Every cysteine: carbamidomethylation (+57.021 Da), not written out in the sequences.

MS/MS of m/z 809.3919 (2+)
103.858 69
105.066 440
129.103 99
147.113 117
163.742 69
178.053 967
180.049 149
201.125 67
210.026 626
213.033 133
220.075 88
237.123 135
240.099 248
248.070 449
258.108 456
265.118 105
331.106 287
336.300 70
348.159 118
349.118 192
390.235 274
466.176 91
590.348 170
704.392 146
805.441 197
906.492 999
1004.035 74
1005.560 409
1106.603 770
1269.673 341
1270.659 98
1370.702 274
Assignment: SCTYTVTTNTVSGVK
How sure: firm
Formula: C67H112N18O26S
Mass error: -1.4 ppm
Matched intensity: 59%
Bonds covered: 10 of 14
Neutral mass: 1616.769 Da
Order taken from the database: S1-C2, T10-V11, S12-V14
What each peak is:
103.858 69 n/a
105.066 440 n/a
129.103 99 y1-H2O
147.113 117 y1
163.742 69 n/a
178.053 967 n/a
180.049 149 n/a
201.125 67 int(TV)
210.026 626 n/a
213.033 133 n/a
220.075 88 a2
237.123 135 int(TY-CO)
240.099 248 n/a
248.070 449 b2
258.108 456 n/a
265.118 105 int(TY)
331.106 287 b3-H2O
336.300 70 n/a
348.159 118 n/a
349.118 192 b3
390.235 274 y4
466.176 91 n/a
590.348 170 y6
704.392 146 y7
805.441 197 y8
906.492 999 y9
1004.035 74 n/a
1005.560 409 y10
1106.603 770 y11
1269.673 341 y12
1270.659 98 n/a
1370.702 274 y13

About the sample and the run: Protease for the digest: trypsin. The measurements used Q Exactive as the mass spectrometer and HCD for fragmentation.